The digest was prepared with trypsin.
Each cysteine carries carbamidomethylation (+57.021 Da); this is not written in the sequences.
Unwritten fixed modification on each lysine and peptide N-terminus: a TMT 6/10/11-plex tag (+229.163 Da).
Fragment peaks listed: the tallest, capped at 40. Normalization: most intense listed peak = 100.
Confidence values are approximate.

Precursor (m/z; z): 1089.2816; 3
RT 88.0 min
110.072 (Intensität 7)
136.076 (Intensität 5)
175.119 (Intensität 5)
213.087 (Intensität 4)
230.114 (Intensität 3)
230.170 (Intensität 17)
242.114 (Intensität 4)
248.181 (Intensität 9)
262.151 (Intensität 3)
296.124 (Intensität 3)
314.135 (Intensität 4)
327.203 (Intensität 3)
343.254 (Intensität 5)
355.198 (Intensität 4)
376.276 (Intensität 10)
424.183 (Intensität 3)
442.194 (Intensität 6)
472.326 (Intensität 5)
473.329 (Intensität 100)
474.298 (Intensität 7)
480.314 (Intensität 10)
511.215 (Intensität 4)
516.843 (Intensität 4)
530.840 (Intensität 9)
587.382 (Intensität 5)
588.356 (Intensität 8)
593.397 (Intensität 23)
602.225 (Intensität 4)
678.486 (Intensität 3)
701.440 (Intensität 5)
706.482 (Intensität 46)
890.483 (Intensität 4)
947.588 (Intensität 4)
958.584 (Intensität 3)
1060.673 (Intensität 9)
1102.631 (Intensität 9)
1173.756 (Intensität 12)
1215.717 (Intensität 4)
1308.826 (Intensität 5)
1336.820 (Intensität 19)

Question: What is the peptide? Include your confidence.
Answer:
1. LHLIPSGILYPDTQCIIGSGTVIDPK [very strong, 99%]

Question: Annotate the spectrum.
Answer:
ion	m/z
imm H	110.072
imm Y	136.076
int. PD	213.087
int. TQ	230.114
tag ion	230.170
int. PSG	242.114
int. PDT-H2O	296.124
int. PDT	314.135
b1	343.254
int. IPSG	355.198
y1	376.276
int. PDTQ	442.194
y2	473.329
b7 2+	474.298
b2	480.314
b8 2+	530.840
b9 2+	587.382
y3	588.356
b3	593.397
int. PDTQC	602.225
a4	678.486
y4	701.440
b4	706.482
b7	947.588
y7	958.584
b8	1060.673
y9	1102.631
b9	1173.756
y10	1215.717
a10	1308.826
b10	1336.820

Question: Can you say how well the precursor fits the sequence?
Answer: Taking 1089.2805 as the calculated m/z, the error equals +1.0 ppm.

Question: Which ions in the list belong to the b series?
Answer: b1, b2, b3, b4, b7, b8, b9 and b10.